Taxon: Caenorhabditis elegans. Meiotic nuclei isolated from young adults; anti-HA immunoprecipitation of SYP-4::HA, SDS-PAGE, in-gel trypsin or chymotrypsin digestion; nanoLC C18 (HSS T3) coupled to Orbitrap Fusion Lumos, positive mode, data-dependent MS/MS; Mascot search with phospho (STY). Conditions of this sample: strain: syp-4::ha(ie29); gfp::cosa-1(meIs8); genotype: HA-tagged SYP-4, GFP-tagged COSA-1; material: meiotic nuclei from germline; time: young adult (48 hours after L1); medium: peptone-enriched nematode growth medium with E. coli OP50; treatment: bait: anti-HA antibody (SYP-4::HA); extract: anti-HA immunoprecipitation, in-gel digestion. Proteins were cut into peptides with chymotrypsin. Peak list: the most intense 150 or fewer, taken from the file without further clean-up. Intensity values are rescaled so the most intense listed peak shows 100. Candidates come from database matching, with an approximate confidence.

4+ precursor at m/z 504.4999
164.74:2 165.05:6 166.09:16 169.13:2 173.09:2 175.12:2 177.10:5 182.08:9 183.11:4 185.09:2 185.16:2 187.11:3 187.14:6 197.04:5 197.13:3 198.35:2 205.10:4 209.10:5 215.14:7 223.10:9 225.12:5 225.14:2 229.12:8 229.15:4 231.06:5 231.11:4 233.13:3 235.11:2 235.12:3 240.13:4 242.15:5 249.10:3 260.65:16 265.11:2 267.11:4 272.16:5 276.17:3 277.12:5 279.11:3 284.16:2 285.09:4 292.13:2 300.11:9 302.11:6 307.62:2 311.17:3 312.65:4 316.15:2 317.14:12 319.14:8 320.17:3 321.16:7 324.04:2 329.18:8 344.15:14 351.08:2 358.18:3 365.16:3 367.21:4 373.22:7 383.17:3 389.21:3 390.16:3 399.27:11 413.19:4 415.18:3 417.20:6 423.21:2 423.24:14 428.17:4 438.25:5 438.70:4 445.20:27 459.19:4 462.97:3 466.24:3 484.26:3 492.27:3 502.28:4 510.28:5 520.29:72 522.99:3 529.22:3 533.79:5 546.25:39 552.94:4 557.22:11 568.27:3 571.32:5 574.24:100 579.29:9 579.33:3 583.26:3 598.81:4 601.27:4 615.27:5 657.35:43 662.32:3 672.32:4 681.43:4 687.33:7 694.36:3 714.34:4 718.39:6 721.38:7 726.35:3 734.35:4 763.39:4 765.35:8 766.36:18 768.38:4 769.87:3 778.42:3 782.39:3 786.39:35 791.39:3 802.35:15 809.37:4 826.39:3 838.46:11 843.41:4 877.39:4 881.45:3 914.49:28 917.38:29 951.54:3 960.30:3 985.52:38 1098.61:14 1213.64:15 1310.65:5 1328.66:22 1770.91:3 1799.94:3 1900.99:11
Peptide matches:
  C(+57.02)RQELDDLAKEHPTRF 0.99
Precursor mass error: +0.7 ppm
Bond coverage: 13 of 15
Source protein: NADH-cytochrome b5 reductase (hpo-19, O16521)
Position in protein: 226-241
Measured neutral mass: 2013.970 Da
Order taken from the database: C1-R2, T14-R15
Marked peaks:
- y1, 166.09
- b3 2+, 223.10
- int(LD), 229.12
- int(DD), 231.06
- int(HP), 235.12
- int(EH-H2O), 249.10
- y4 2+, 260.65
- int(EH), 267.11
- b4-NH3 2+, 279.11
- b2-NH3, 300.11
- b2, 317.14
- y5-H2O 2+, 320.17
- y5 2+, 329.18
- int(LDD), 344.15
- int(DDLA), 415.18
- a3, 417.20
- y3, 423.24
- b3-NH3, 428.17
- b3, 445.20
- b7 2+, 459.19
- int(AKEH), 466.24
- y8-H2O 2+, 484.26
- int(HPTR), 492.27
- y4-H2O, 502.28
- y4, 520.29
- a4, 546.25
- b4-NH3, 557.22
- b4, 574.24
- y5, 657.35
- b5, 687.33
- y12 2+, 721.38
- y6-H2O, 768.38
- y6, 786.39
- b6, 802.35
- y7, 914.49
- b7, 917.38
- y8, 985.52
- y9, 1098.61
- y10, 1213.64
- y11-H2O, 1310.65
- y11, 1328.66